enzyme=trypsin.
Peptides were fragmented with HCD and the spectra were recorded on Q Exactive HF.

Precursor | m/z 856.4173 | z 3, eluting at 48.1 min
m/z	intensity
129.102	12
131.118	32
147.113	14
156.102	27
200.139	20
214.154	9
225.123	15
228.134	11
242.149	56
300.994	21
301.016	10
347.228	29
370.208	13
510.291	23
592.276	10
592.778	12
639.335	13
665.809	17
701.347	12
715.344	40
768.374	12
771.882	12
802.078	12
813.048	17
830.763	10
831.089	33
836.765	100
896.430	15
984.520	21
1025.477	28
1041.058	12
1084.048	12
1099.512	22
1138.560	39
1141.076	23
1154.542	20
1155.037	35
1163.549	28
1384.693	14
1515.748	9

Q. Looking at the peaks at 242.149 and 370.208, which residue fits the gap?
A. Peak-to-peak difference 128.059; matches glutamine (Q), residue mass 128.059.

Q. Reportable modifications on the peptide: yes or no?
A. Yes, this peptide has lactylation on K18.

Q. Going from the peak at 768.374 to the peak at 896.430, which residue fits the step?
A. Difference 128.056, in line with glutamine (Q) (residue mass 128.059).

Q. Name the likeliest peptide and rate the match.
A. LQQFFNHHMFVLEQEEYK(lac)K 90%

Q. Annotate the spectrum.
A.
mz,ion
129.10,y1-H2O
147.11,y1
214.15,a2
225.12,b2-NH3
242.15,b2
347.23,y2
370.21,b3
510.29,y3
592.28,b9 2+
592.78,b9 2+ 13C
639.34,y4
665.81,b10 2+
715.34,b11 2+
768.37,y5
771.88,b12 2+
896.43,y6
1025.48,y7
1099.51,y16 2+
1138.56,y8
1154.54,y17-H2O 2+
1155.04,y17-NH3 2+
1163.55,y17 2+
1384.69,y10
1515.75,y11

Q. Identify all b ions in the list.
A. b2, b3, b9, b10, b11 and b12.